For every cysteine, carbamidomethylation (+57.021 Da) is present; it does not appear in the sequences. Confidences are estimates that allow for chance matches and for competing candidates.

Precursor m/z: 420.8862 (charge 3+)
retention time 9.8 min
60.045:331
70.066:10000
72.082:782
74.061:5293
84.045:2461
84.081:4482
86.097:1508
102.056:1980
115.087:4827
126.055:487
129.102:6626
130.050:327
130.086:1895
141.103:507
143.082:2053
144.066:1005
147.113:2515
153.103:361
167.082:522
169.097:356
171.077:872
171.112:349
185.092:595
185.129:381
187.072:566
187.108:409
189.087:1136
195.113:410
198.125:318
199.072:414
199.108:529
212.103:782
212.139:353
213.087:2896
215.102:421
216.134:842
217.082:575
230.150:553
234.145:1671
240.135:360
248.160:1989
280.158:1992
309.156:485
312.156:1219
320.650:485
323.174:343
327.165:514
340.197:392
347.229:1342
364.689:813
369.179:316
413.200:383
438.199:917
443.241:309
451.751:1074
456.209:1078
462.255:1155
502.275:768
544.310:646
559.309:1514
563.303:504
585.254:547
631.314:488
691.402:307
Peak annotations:
60.045 → Imm-S
70.066 → Imm-P
74.061 → y_1 2+
84.045 → Imm-E-H2O
84.081 → Imm-K-NH3
86.097 → Imm-L/I
102.056 → Imm-E
115.087 → a_2
129.102 → y_1-H2O
130.086 → y_1-NH3
143.082 → b_2
147.113 → y_1
171.112 → int. TP-CO
187.072 → int. AD
189.087 → int. DT-CO
199.072 → int. DT-H2O
199.108 → int. TP
212.103 → int. PN
216.134 → y_2-H2O
217.082 → int. DT
234.145 → y_2
340.197 → int. PNK
347.229 → y_3
438.199 → b_5-H2O
443.241 → y_8-NH3 2+
451.751 → y_8 2+
456.209 → b_5
502.275 → y_9 2+
563.303 → y_5
691.402 → y_6
Proposed sequence: AADTPNKSEISK (confident, 99%)
Mods: none
Formula: C52H89N15O21
Share of listed intensity explained: 70%
Bond coverage: 9 of 11
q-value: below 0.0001
From protein: Sperm associated antigen 9 (SPAG9, A0ABI7Y9C1)
Protein positions: 290-301
Protein's organism: Felis catus
Precursor neutral mass: 1259.637 Da
Residues whose order the peaks leave open: S8-E9

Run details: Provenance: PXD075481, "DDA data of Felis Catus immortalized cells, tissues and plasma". Source organism: Felis catus. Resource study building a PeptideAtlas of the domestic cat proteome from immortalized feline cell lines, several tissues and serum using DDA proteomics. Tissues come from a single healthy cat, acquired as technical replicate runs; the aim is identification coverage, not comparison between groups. Experimental condition: material: brain tissue; health: healthy. Digestion of the proteins employed trypsin. Recorded with HCD fragmentation (instrument: Q Exactive HF).